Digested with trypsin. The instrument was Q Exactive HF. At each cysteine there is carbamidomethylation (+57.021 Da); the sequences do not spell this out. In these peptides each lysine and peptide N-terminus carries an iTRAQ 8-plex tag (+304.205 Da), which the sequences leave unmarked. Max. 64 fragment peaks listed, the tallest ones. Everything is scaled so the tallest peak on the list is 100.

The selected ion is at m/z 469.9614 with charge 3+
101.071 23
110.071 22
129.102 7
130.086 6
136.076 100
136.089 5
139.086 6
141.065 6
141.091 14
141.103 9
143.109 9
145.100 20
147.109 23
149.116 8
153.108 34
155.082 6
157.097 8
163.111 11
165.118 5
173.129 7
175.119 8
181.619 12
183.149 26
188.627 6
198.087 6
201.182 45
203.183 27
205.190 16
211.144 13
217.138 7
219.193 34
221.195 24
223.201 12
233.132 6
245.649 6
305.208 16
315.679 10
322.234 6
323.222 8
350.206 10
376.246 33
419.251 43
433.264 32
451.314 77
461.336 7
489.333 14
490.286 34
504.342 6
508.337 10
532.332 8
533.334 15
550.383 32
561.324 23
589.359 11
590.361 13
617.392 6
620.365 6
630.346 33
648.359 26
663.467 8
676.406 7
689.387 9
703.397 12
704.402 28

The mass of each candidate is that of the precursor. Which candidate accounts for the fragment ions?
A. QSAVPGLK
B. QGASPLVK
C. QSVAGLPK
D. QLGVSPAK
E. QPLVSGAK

Option B, QGASPLVK. Counting the matched b and y ions gives 2 for A, 7 for B, 2 for C, 2 for D and 2 for E.

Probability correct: 99%
Annotated peaks: [(451.31, "y1"), (550.38, "y2"), (663.47, "y3"), (433.26, "b1"), (490.29, "b2"), (561.32, "b3"), (648.36, "b4"), (630.35, "b4-H2O"), (533.33, "a3"), (620.37, "a4"), (101.07, "immonium Q"), (305.21, "cleaved tag")]